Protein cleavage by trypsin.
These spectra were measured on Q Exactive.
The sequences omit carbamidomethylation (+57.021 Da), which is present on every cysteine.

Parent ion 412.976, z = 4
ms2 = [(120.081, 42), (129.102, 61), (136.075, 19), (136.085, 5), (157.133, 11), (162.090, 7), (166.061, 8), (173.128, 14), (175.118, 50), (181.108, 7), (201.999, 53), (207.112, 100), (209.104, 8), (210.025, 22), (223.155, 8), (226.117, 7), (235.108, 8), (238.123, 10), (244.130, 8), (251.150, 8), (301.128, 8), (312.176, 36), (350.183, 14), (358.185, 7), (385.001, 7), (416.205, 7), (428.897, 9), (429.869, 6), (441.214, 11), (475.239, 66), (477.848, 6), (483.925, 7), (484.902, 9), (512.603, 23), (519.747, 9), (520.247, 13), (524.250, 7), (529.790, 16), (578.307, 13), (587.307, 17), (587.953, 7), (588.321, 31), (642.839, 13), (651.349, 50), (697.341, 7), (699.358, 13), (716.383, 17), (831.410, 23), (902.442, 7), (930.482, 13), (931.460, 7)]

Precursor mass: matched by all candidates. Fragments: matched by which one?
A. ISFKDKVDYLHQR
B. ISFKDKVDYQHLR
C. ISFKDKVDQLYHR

Option C: ISFKDKVDQLYHR. Match counts for b and y ions: 9 for A, 9 for B and 13 for C.

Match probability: 0.99
Identified fragments: int(SF-CO) at 207.112; y3 at 475.239; y10²⁺ at 651.349; y1 at 175.118; imm. F at 120.081; y2 at 312.176; y4 at 588.321; y12³⁺ at 512.603; y6 at 831.410; imm. Y at 136.075; y9²⁺ at 587.307; y5 at 716.383; y8²⁺ at 529.790; y5-NH3²⁺ at 350.183; a2 at 173.128; y5-NH3 at 699.358; y10-NH3²⁺ at 642.839; y7 at 930.482; y3²⁺ at 238.123; int(SF) at 235.108; int(KD) at 244.130; int(YH) at 301.128; y6²⁺ at 416.205